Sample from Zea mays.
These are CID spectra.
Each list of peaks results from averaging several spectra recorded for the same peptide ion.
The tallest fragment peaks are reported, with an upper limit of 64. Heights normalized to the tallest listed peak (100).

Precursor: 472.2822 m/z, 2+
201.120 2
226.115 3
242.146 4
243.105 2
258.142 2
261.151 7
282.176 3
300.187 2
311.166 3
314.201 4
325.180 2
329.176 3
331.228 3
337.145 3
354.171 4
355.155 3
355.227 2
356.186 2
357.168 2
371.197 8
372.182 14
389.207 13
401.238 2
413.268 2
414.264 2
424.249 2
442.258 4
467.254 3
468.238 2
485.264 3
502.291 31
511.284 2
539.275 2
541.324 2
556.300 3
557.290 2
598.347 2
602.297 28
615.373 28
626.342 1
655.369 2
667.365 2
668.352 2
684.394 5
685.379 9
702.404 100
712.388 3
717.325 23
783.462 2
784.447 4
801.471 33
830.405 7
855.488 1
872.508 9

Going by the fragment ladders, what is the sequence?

Precursor m/z 472.2822 at 2+ works out to 942.550 Da neutral mass.

Reading from the C-terminal end, the y series starts at water plus a proton (19.018):
y2 261.151: +242.133 = a gap that fits E + L/I, or K + N (order open)
y3 389.207: +128.056 = Q
y4 502.291: +113.084 = L/I
y5 615.373: +113.082 = L/I
y6 702.404: +87.031 = S
y7 801.471: +99.067 = V
y8 872.508: +71.037 = A
From the end of the y ladder to the whole peptide (MH+): 71.05 = A

The b series is read from the N-terminus and starts from a proton (1.007):
b? 242.146: +241.139 = a gap that fits L/I + Q (order open)
b? 329.176: +87.030 = S
b? 442.258: +113.082 = L/I

Combined: AAVSLLQ<gap 242.133>. These steps give only the mass of each gap. Any L could be I.

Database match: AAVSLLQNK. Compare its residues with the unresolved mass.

The gap of 242.133 is NK, calculated 242.138.
Its calculated mass is 942.550 Da, and the precursor gives 942.550.

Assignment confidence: high, 99%
Marked peaks: 201.12 -> internal SL; 242.15 -> b3; 243.11 -> internal QN; 258.14 -> internal AVS; 261.15 -> y2; 282.18 -> internal VSL-H2O; 300.19 -> internal VSL; 311.17 -> b4-H2O; 314.20 -> internal SLL; 329.18 -> b4; 355.23 -> internal LLQ; 356.19 -> internal LQN; 371.20 -> y3-H2O; 372.18 -> y3-NH3; 389.21 -> y3; 401.24 -> y7(2+); 413.27 -> internal VSLL; 414.26 -> a5; 424.25 -> b5-H2O; 442.26 -> b5; 485.26 -> y4-NH3; 502.29 -> y4; 598.35 -> y5-NH3; 615.37 -> y5; 684.39 -> y6-H2O; 685.38 -> y6-NH3; 702.40 -> y6; 783.46 -> y7-H2O; 784.45 -> y7-NH3; 801.47 -> y7; 855.49 -> y8-NH3; 872.51 -> y8